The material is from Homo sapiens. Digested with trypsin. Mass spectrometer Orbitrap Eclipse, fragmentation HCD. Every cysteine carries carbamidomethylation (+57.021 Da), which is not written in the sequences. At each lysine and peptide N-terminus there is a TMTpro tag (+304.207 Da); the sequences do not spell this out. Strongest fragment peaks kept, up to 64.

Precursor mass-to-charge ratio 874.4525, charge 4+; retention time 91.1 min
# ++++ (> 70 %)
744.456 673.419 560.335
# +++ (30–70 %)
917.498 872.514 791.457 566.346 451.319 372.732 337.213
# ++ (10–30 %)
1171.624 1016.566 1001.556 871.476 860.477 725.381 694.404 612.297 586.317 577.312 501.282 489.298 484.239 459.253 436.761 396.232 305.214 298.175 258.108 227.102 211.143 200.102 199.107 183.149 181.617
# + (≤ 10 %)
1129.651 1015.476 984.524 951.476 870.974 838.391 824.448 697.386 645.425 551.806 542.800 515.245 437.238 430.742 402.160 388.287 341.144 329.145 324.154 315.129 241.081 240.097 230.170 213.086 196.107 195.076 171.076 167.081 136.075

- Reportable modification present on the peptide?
  Yes, as follows: phosphorylation on S24.

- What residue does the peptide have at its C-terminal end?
  Lysine, K.

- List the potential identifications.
  PSALAQETSLGAPEPLSGEQLVGS(ph)PQDK
Confidence: 0.99

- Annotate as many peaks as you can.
  internal PL-CO at 183.149, internal PE-CO at 199.107, internal AQ at 200.102, internal PL at 211.143, internal PE at 227.102, internal QE-H2O at 240.097, internal QE at 258.108, internal PLS at 298.175, intact tag at 305.214, internal GEQ at 315.129, internal PEP at 324.154, internal AQE at 329.145, internal PQD at 341.144, y4^2+ at 396.232, internal SGEQ at 402.160, y5-H3PO4^2+ at 430.742, internal PEPL at 437.238, y1 at 451.319, y6-H3PO4^2+ at 459.253, internal PLSGE at 484.239, b2 at 489.298, b3 at 560.335, y2 at 566.346, internal PLSGEQ at 612.297, a4 at 645.425, b4 at 673.419, y3 at 694.404, b5 at 744.456, y4 at 791.457, y5-H3PO4 at 860.477, y14-H3PO4^2+ at 870.974, y14-H3PO4^2+ M+1 at 871.476, b6 at 872.514, y6-H3PO4 at 917.498, b7-NH3 at 984.524, b7 at 1001.556, y6 at 1015.476, y7-H3PO4 at 1016.566, y8-H3PO4 at 1129.651, b9-H2O at 1171.624

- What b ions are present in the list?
  b2, b3, b4, b5, b6 and b7.